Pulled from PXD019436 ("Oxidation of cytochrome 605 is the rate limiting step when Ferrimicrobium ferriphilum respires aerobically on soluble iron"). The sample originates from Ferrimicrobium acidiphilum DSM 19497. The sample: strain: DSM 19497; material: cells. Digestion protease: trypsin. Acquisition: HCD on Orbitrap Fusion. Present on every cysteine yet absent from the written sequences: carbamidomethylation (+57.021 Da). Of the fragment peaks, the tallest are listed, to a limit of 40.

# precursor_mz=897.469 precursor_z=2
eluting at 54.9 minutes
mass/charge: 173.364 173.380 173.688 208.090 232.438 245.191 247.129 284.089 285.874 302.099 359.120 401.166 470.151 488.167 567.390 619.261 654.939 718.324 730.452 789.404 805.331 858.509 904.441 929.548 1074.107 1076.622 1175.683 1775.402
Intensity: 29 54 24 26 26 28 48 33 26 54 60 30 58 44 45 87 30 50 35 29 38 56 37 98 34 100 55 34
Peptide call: VLLQLYQAFVEGDADL
ID confidence: 90%
Modifications: none
Monoisotopic mass: 1792.9247 Da
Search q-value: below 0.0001
Source protein: Succinate--CoA ligase [ADP-forming] subunit beta (sucC, A0A0D8FTE7)
Residues the ladder does not order: V1-L5, E11-A14, D15-L16
Matched peaks: y2 247.129 | y6 619.261 | y7 718.324 | b5 567.390 | b6 730.452 | b7 858.509 | b8 929.548 | b9 1076.622 | b10 1175.683 | internal EGD-H2O 284.089 | internal EGD 302.099 | internal GDAD 359.120 | internal VEGD 401.166